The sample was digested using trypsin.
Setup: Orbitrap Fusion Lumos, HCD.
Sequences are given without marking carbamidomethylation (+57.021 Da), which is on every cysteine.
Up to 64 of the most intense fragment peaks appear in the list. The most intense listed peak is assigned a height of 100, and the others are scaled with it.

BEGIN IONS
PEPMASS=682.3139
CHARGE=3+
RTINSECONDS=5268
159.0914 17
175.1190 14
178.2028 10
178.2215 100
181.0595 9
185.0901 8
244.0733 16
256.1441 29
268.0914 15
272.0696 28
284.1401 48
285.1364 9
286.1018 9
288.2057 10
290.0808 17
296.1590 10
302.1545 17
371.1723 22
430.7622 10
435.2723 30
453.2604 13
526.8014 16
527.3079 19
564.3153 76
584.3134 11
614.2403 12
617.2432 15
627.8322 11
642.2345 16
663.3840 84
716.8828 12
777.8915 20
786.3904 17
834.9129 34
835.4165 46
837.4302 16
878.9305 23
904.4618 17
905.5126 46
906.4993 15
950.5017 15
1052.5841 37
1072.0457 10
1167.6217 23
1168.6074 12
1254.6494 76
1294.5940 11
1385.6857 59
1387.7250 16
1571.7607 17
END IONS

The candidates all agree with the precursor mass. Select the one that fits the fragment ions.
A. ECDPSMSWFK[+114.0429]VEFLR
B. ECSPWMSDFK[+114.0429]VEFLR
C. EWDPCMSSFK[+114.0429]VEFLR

The answer is ECSPWMSDFK[+114.0429]VEFLR, option B. Matched b and y ion counts: 10 for A, 18 for B and 9 for C.

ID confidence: 99%
Peak annotations: {"159.0914": "imm W", "175.1190": "y1", "256.1441": "int PW-CO", "272.0696": "b2-H2O", "284.1401": "int PW", "288.2057": "y2", "290.0808": "b2", "371.1723": "int SPW", "435.2723": "y3", "453.2604": "y6(2+)", "526.8014": "y7(2+)", "527.3079": "y7(2+) 13C", "564.3153": "y4", "584.3134": "y8(2+)", "617.2432": "int PWMSD", "627.8322": "y9(2+)", "642.2345": "b5-H2O", "663.3840": "y5", "786.3904": "y11(2+)", "834.9129": "y12(2+)", "835.4165": "y12(2+) 13C", "905.5126": "y6", "1052.5841": "y7", "1167.6217": "y8", "1254.6494": "y9", "1385.6857": "y10", "1571.7607": "y11"}